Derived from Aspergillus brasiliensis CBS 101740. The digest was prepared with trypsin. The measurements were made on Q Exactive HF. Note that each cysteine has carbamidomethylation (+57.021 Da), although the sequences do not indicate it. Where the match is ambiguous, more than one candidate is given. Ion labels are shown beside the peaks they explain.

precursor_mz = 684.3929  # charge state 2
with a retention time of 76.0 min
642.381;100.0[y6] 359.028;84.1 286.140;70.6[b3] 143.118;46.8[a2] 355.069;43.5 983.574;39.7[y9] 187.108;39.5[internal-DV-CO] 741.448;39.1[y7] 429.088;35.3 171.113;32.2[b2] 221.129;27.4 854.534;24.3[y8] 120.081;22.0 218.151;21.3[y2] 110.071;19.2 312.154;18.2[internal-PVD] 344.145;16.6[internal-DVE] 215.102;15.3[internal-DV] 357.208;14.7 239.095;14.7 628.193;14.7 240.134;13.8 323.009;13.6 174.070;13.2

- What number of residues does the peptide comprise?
  Its length is 13 residues.

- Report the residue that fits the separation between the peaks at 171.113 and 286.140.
  The residue mass of aspartate (D) is 115.027, which matches the gap of 115.027.

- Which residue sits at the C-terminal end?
  Residue: lysine (K).

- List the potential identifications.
  GLDVEIVPVDLAK - high, 99%